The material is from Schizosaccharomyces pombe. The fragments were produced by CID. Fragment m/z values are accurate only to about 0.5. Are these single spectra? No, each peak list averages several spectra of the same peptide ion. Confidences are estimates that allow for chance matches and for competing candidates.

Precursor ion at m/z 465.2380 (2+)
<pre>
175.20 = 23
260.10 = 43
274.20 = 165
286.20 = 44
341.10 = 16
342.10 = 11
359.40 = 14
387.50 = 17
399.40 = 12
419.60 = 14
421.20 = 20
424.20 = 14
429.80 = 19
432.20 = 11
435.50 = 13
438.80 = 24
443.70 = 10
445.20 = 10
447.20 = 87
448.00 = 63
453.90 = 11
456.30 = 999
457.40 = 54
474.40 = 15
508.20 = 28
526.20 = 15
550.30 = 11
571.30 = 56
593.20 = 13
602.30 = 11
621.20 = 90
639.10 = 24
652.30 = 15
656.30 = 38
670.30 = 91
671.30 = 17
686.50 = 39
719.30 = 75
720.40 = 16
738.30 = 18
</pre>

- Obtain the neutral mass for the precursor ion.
  From (m/z − 1.00728) × 2 we get 928.461 Da.

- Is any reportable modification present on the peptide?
  Modifications to report: none.

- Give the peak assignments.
  175.20 y1; 274.20 y2; 286.20 y5^2; 571.30 y5; 656.30 b6; 686.50 y6

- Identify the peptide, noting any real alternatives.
  QDDPSIVR
Assignment confidence: 99%
Lower-ranked matches: none close